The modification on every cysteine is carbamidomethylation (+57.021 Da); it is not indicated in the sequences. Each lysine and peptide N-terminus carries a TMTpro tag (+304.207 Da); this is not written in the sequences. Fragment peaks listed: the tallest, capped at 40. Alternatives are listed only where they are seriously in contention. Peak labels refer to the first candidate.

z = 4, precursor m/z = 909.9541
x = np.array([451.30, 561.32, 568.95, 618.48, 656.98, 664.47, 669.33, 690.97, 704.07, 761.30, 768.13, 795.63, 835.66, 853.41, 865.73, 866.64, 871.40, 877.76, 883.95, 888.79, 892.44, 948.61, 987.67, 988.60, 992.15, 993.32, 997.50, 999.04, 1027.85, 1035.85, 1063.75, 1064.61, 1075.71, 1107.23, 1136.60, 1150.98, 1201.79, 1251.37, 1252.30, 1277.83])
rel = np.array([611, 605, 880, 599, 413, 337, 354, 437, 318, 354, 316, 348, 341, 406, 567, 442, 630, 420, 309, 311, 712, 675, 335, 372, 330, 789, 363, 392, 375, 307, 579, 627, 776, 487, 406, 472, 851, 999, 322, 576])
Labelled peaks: 451.30 y1; 865.73 y5; 1035.85 y15(2+); 1150.98 y18(2+); 1201.79 y19(2+); 1251.37 y20(2+); 1136.60 b7; 892.44 b14(2+); 561.32 y2-H2O
Possible peptides:
1. FLDDNNIVTSSGDTTCALWDIETGQQK | 90%
Modified residues: only the fixed ones
Chemical formula: C144[13C]14H248N36[15N]4O55S
Calculated mass: 3635.7911 Da
Intensity explained: 28%
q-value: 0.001
Protein: Guanine nucleotide-binding protein G(I)/G(S)/G(T) subunit beta-3 (GNB3, P16520)
Position in protein: 151-177

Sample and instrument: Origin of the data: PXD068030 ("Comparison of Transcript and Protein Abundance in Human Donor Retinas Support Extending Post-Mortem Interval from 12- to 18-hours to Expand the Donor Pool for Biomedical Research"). The sample was sourced from Homo sapiens. The sample: material: retina (macular punch inferior to fovea); mixed in multiplex: post-mortem interval 12 h and 18 h, 7 donors; fraction: high pH fraction 27% acetonitrile. The protein sample was treated with trypsin for digestion. The measurements used Orbitrap Eclipse as the mass spectrometer and CID for fragmentation. Fragments were measured at unit resolution, so match them within 0.5 m/z.